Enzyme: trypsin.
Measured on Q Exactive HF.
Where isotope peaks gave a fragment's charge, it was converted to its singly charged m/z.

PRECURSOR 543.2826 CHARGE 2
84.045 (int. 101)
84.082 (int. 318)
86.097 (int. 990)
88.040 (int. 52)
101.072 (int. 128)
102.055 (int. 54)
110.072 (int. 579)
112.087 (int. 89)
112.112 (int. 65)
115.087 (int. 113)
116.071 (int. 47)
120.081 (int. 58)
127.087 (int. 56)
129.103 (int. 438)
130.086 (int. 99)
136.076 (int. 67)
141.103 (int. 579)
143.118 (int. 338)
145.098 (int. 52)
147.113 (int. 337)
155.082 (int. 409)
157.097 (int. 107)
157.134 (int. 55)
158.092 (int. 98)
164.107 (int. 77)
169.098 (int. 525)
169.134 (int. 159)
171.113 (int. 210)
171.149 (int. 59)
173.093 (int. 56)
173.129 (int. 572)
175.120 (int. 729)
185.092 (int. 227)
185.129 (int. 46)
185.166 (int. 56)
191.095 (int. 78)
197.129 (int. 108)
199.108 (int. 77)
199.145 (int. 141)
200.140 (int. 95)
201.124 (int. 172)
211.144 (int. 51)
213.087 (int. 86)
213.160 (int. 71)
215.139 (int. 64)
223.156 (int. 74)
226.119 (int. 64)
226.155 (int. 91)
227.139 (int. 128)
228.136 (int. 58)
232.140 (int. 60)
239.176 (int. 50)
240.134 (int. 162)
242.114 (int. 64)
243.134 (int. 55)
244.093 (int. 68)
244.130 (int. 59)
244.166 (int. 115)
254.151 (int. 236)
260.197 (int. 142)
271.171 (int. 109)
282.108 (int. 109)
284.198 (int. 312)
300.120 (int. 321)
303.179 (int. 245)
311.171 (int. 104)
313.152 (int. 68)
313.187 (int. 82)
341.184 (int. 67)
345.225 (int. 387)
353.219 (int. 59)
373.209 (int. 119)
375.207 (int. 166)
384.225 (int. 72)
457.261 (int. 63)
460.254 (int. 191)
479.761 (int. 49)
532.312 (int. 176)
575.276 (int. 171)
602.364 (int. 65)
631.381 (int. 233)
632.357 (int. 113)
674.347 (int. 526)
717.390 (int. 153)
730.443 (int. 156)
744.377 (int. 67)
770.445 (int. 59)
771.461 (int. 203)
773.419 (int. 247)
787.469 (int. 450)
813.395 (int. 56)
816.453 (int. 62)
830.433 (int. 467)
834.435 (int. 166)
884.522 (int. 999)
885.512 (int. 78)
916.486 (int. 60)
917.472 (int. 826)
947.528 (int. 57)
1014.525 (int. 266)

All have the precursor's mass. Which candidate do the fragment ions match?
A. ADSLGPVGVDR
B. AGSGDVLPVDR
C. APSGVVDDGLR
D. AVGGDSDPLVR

Candidate C, APSGVVDDGLR. Looking at matched b and y ions, we get 2 for A, 2 for B, 11 for C and 4 for D.

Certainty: confident
Explained peaks: 175.12 (y1), 345.23 (y3), 460.25 (y4), 575.28 (y5), 674.35 (y6), 773.42 (y7), 830.43 (y8), 917.47 (y9), 1014.53 (y10), 169.10 (b2), 313.15 (b4), 158.09 (y1-NH3), 141.10 (a2), 228.14 (a3), 226.12 (internal-SGV-H2O), 242.11 (internal-PSG), 244.13 (internal-SGV), 341.18 (internal-PSGV), 86.10 (imm. L/I), 88.04 (imm. D), 112.09 (imm. R-NH3)